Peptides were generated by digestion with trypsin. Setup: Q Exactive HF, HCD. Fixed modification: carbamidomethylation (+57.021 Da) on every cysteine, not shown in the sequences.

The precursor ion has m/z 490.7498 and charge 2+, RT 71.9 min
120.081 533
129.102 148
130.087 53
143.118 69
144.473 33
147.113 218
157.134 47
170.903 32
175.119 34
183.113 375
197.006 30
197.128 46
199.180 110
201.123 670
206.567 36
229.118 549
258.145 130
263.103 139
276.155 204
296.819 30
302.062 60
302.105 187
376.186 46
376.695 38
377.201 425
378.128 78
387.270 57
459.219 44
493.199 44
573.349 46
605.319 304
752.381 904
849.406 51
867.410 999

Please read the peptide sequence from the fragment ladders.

Precursor: m/z 490.7498; charge: 2+; neutral mass: 979.485 Da.

Reading from the C-terminal end, the y series starts at water plus a proton (19.018):
y1 147.113: +128.095 = K
y2 276.155: +129.042 = E
y3 377.201: +101.046 = T
y5 605.319: +228.118 = a gap consistent with D + L/I, or E + V
y6 752.381: +147.062 = F
y7 867.410: +115.029 = D
Spacing between the final y ion and MH+: 113.08 = L/I

From the N-terminus, the b series, with one proton (1.007) as its origin:
b2 229.118: +228.111 = a gap consistent with D + L/I, or E + V, or M + P
b3 376.186: +147.068 = F

Result: LDF[228.118 Da]TEK, incomplete where a mass is shown. Any L could be I.

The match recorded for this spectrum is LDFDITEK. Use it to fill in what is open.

228.118 Da is DI, whose residues add up to 228.111.
Peptide mass: 979.486 Da (calculated).

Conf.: 99%
Marked peaks: {"120.081": "Imm-F", "129.102": "y(1)-H2O", "130.087": "y(1)-NH3", "147.113": "y(1)", "201.123": "a(2)", "229.118": "b(2)", "258.145": "y(2)-H2O", "263.103": "internal DF", "276.155": "y(2)", "376.186": "b(3)", "376.695": "y(6)(2+)", "377.201": "y(3)", "378.128": "internal DFD", "605.319": "y(5)", "752.381": "y(6)", "849.406": "y(7)-H2O", "867.410": "y(7)"}